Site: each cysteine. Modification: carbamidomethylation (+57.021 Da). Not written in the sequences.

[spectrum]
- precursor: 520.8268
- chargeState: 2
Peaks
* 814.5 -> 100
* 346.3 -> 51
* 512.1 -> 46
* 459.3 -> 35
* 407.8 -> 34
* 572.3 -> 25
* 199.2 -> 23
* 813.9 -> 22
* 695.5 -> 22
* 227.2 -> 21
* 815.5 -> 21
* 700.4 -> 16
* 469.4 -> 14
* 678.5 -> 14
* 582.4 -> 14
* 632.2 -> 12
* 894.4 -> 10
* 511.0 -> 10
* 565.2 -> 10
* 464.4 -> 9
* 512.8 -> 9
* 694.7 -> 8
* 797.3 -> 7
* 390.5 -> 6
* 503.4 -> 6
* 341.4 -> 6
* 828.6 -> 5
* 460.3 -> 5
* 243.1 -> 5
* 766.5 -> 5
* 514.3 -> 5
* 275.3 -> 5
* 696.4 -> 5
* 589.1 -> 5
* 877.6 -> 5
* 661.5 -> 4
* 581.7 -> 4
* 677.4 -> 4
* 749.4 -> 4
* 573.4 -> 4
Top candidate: LLNQILAQK
P(correct): 99%
Alternatives: none found
Modified residues: none
Elemental formula: C47H85N13O13
Precursor error: +0.1 ppm
Share of listed intensity explained: 80%
Bonds covered: 8 of 8
Protein match: Aspartyl/glutamyl-tRNA(Asn/Gln) amidotransferase subunit B (gatB, B1XKN8)
Residues whose order the peaks leave open: none
Interpreted peaks:
ion	m/z
y2	275.3
y3	346.3
y4	459.3
y5	572.3
y6	700.4
y7	814.5
y7^2+	407.8
y8^2+	464.4
b2	227.2
b3	341.4
b4	469.4
b5	582.4
b6	695.5
b7	766.5
b8	894.4
b6-H2O	677.4
b6-NH3	678.5
b8-NH3	877.6
a2	199.2
parent-H2O^2+	512.1
y4 isotope	460.3
y5 isotope	573.4
b6 isotope	696.4
y7 isotope	815.5

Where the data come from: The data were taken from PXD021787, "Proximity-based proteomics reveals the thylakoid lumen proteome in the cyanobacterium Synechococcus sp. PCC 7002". Species listed for the study: Synechococcus sp. and Picosynechococcus sp. PCC 7002. The sample: strain: PCC 7002; material: cells; medium: A+ medium, 37 °C, continuous light; treatment: biotin-phenol 2.5 mM 30 min then H2O2 10 mM 1 min (APEX2 labelling); extract: streptavidin enrichment of biotinylated proteins, on-bead trypsin digest. The proteins had been digested by trypsin. Tandem mass spectra were obtained on Q Exactive HF-X. Fragment masses are of low resolution, good to about 0.5 m/z.